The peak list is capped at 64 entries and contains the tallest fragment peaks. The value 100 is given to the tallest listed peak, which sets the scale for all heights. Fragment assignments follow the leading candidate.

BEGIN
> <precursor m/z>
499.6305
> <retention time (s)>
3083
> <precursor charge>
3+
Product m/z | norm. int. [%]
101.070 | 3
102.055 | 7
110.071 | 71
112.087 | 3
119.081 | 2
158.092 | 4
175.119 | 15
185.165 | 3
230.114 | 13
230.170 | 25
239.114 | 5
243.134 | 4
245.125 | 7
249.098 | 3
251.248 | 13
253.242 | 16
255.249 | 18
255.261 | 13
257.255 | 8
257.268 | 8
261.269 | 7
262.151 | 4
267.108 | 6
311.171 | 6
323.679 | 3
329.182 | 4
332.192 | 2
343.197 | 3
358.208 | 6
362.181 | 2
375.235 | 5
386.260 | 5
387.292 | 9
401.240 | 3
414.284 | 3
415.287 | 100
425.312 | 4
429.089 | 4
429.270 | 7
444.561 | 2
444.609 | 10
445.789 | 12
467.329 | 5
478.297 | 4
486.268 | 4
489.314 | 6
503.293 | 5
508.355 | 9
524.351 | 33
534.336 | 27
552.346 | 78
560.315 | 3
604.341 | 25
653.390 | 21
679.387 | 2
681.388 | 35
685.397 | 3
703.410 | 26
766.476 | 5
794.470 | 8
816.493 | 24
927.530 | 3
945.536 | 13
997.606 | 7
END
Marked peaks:
175.119 y1
262.151 y2
375.235 y3
503.293 y4
604.341 y5
703.410 y6
816.493 y7
945.536 y8
415.287 b2
552.346 b3
681.388 b4
794.470 b5
158.092 y1-17
245.125 y2-17
358.208 y3-17
486.268 y4-17
685.397 y6-18
927.530 y8-18
534.336 b3-18
332.192 b4-18^2
387.292 a2
524.351 a3
653.390 a4
766.476 a5
230.114 internal TQ
239.114 internal HE-28
243.134 internal EL
249.098 internal HE-18
267.108 internal HE
311.171 internal VTQ-18
329.182 internal VTQ
343.197 internal TQL
101.070 imm Q
102.055 imm E
110.071 imm H
112.087 imm R-17
230.170 tag ion
Hits:
- GK[TMT6plex]HELVTQLSR - 0.99
Modified residues: a TMT 6/10/11-plex tag on K2
Formula: C62[13C]4H114N19[15N]O19
Monoisotopic mass: 1495.8674 Da
Matched intensity: 78%
Backbone bonds with an ion: 9 of 10
From protein: Hexose-6-phosphate dehydrogenase (glucose 1-dehydrogenase) (A0A3Q2CHZ9)
Position in protein: 749-759
Measured neutral mass: 1495.870 Da
Order not shown by the fragments: G1-K2

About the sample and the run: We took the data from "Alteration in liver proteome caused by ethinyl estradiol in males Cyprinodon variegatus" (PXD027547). The specimen is from Cyprinodon variegatus. Enzyme used for proteolysis: trypsin. Which instrument? LTQ Orbitrap Elite.